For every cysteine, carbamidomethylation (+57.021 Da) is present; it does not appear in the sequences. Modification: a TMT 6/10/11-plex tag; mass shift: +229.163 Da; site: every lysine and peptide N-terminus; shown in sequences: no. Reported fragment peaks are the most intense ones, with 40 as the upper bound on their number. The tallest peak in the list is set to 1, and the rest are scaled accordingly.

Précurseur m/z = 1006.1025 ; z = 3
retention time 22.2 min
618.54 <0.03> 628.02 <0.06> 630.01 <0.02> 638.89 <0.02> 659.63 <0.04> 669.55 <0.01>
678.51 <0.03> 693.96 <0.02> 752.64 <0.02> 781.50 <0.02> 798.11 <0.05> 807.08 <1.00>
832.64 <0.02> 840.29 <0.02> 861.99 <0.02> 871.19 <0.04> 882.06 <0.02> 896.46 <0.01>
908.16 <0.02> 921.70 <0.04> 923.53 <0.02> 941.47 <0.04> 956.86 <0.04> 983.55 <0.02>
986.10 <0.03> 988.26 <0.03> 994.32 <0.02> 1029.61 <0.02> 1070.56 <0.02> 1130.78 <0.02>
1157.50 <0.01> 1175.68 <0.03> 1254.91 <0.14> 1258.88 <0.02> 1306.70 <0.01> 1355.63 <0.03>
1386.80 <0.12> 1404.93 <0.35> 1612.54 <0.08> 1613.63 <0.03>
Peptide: SS[Phospho]SSVTTSETQPCTPSSSDYSDLQR (40%); alternatively S[Phospho]SSSVTTSETQPCTPSSSDYSDLQR (35%); alternatively SSSS[Phospho]VTTSETQPCTPSSSDYSDLQR (10%); alternatively SSS[Phospho]SVTTSETQPCTPSSSDYSDLQR (10%)
Source protein: Vasodilator-stimulated phosphoprotein (VASP, P50552)
Neutral mass: 3015.286 Da
Peak labels (best match):
618.54 y5
628.02 y11 2+
659.63 b5-H3PO4
678.51 y12 2+
781.50 y6
798.11 y14-H2O 2+
807.08 y14 2+
871.19 y15 2+
941.47 b7-H2O
983.55 y8
986.10 y17 2+
1070.56 y9
1175.68 b9
1254.91 y11
1306.70 b11-H3PO4
1355.63 y12
1386.80 b11-H2O
1404.93 b11

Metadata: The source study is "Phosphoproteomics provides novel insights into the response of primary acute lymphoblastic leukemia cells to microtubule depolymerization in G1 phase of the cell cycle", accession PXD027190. The sample was obtained from Homo sapiens. The study asks which protein expression and phosphorylation changes follow microtubule depolymerization by vincristine in G1-phase primary acute lymphoblastic leukemia cells. Elutriated G1 cells were treated with vehicle or vincristine for 12 h, with or without palbociclib pretreatment to block death induction, in biological triplicate and measured by TMT-multiplexed phosphoproteomics and total proteomics. Protease: trypsin. The instrument was Orbitrap Fusion Lumos. Fragment masses are of low resolution, good to about 0.5 m/z.